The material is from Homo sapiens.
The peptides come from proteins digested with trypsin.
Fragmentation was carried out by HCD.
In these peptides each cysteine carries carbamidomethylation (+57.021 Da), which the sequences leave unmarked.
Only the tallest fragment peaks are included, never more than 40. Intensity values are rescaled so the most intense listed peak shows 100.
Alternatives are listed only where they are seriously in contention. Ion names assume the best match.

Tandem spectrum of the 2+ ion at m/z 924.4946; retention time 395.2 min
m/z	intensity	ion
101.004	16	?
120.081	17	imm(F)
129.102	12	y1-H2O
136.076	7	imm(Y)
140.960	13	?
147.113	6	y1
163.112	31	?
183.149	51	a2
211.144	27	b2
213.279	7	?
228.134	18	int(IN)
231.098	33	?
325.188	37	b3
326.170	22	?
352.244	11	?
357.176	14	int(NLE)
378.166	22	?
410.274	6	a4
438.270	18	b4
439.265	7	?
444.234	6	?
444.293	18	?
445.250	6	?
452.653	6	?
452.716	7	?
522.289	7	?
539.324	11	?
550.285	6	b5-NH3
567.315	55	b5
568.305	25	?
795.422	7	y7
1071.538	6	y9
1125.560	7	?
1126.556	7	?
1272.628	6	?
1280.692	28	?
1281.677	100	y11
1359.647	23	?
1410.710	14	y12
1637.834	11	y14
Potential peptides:
1. PINLEPIFQ[+0.9840]GYIDSLK [highly likely]
Chemical formula: C87H134N18O26 | Calculated monoisotopic mass: 1846.9717 Da | Precursor mass error: +1.6 ppm | Intensity explained: 56% | Protein: Keratin, type II cytoskeletal 2 epidermal (KRT2, P35908) | Residues: 222-237 | Measured neutral mass: 1846.975 Da | Residues whose order the peaks leave open: P1-I2, P6-I7, F8-Q9, G10-L15